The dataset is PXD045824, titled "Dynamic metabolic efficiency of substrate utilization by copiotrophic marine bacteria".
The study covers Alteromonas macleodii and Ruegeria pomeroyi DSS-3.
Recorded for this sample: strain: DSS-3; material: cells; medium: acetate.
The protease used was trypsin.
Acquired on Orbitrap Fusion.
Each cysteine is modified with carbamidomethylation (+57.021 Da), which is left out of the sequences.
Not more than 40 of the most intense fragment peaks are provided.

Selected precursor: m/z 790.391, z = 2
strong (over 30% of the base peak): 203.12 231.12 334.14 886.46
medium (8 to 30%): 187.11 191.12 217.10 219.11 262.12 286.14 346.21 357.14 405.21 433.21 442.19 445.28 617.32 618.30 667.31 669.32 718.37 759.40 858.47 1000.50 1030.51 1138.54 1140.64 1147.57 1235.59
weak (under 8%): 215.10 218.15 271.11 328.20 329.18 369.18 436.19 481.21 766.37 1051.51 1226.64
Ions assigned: y_2 (218.15), y_3 (346.21), y_4 (445.28), y_6 (617.32), y_7 (718.37), y_9 (886.46), y_10 (1000.50), y_11 (1147.57), b_2 (219.11), b_3 (334.14), b_4 (433.21), y_3-H2O (328.20), y_3-NH3 (329.18), a_2 (191.12), a_4 (405.21), internal-DV-CO (187.11), internal-DV (215.10), internal-FN (262.12), internal-ADV (286.14), internal-PATGD (442.19)
ID: FADVFNPATGDVQAK
Confidence: 99%
Modified residues: none | Formula: C71H106N18O23 | Calculated monoisotopic mass: 1578.7678 Da | Intensity explained: 63% | Backbone bonds with an ion: 10 of 14 | Protein's organism: Ruegeria pomeroyi
Probably mixed in: ISYINAHGTSTPVGDVGEVEAVR/3 at m/z 791.07, with y_7 (759.40), y_8 (858.47), y_10 (1030.51), y_12 (1226.64)